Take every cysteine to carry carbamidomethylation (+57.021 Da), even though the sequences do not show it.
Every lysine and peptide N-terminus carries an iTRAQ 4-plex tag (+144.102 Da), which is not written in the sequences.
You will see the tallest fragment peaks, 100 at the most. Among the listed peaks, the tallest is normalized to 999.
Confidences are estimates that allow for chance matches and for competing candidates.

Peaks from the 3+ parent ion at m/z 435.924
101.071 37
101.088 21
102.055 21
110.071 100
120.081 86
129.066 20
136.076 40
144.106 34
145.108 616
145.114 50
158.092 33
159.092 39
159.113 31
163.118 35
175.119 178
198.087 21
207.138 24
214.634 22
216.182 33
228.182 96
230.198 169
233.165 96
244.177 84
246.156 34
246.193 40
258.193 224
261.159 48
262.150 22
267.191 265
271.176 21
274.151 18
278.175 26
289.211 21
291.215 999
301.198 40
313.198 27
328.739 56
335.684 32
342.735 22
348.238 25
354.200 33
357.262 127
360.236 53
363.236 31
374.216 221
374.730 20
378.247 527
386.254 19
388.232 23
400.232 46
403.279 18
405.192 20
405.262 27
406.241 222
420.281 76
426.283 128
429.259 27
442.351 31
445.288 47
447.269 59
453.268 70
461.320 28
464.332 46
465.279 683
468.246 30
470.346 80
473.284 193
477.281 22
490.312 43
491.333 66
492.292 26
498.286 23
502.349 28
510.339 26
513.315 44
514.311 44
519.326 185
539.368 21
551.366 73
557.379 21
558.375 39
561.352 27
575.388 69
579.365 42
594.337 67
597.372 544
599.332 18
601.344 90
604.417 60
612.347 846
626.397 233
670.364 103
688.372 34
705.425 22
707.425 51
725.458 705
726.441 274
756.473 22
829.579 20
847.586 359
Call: TQVQSVIDK [99%]
PTMs: only the fixed ones
Share of listed intensity explained: 26%
Protein match: Apolipoprotein A-I (Apoa1, Q00623)
Residues: 248-256
What each peak is: y1 291.22 | y2 406.24 | y3 519.33 | y5 705.43 | b1 246.16 | b2 374.22 | b3 473.28 | b4 601.34 | b5 688.37 | y2-H2O 388.23 | b5-H2O 670.36 | a3 445.29 | immonium Q 101.07 | whole tag 145.11

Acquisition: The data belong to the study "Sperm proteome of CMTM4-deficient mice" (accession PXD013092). The analysed material came from Mus musculus. Sample details: material: sperm; itraq mix: Cmtm4 knockout and wild type. Proteins were proteolysed with trypsin. Instrument: Q Exactive.